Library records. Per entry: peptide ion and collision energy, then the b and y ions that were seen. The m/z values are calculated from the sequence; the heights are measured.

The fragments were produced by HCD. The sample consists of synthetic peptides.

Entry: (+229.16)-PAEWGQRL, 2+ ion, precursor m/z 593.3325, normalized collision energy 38
132.102 10 y1
288.203 5 y2
398.260 21 b2
473.283 13 y4
527.303 100 b3
527.785 39 b7++
659.362 51 y5
713.382 38 b4
770.403 35 b5
788.405 12 y6
859.442 13 y7
898.462 25 b6

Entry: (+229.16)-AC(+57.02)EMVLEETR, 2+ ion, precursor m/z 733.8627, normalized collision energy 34
175.119 34 y1
276.167 100 y2
301.207 25 b1
405.209 27 y3
461.238 10 b2
534.252 5 y4
590.281 27 b3
647.336 10 y5
721.321 39 b4
746.404 5 y6
820.389 58 b5
877.445 17 y7
933.474 33 b6
1006.487 9 y8
1062.516 38 b7
1166.518 24 y9
1191.559 45 b8
1292.606 9 b9

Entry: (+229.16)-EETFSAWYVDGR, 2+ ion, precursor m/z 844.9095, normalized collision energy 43
175.119 19 y1
232.140 100 y2
347.167 4 y3
359.213 20 b1
446.236 2 y4
488.255 23 b2
589.303 18 b3
609.299 5 y5
736.371 13 b4
823.404 26 b5
894.441 23 b6
953.448 2 y8
1080.520 8 b7
1201.564 5 y10
1330.606 3 y11

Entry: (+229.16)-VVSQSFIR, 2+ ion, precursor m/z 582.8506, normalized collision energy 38
175.119 100 y1
288.203 9 y2
329.239 57 b1
428.307 31 b2
435.271 6 y3
515.339 17 b3
522.303 9 y4
643.398 31 b4
650.362 6 y5
730.430 60 b5
737.394 26 y6
836.462 51 y7
877.498 31 b6

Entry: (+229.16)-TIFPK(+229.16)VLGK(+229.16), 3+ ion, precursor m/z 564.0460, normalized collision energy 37
331.218 71 b1
376.276 17 y1
433.297 43 y2
444.302 50 b2
501.857 5 y5++
523.344 34 b5++
546.381 37 y3
550.384 100 y6++
572.878 25 b6++
591.370 32 b3
623.918 41 y7++
629.420 16 b7++
645.450 14 y4
657.931 4 b8++
680.460 19 y8++
688.423 1 b4

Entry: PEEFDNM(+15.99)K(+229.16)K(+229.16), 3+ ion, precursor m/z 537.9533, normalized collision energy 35
227.103 100 b2
356.145 47 b3
367.270 25 y2++
376.276 25 y1
440.788 10 y3++
497.810 46 y4++
503.214 5 b4
555.323 41 y5++
618.241 7 b5
628.857 51 y6++
693.379 85 y7++
733.534 2 y2
757.900 66 y8++

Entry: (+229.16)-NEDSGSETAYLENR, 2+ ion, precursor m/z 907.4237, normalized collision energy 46
175.119 99 y1
289.162 87 y2
344.213 62 b1
418.204 11 y3
473.256 37 b2
531.289 13 y4
570.270 3 y10++
588.283 100 b3
675.315 25 b4
694.352 8 y5
732.336 54 b5
765.389 11 y6
819.368 46 b6
866.437 11 y7
948.411 50 b7
995.479 2 y8
1049.458 24 b8
1082.511 3 y9
1120.496 14 b9
1139.533 4 y10
1226.565 14 y11
1341.592 2 y12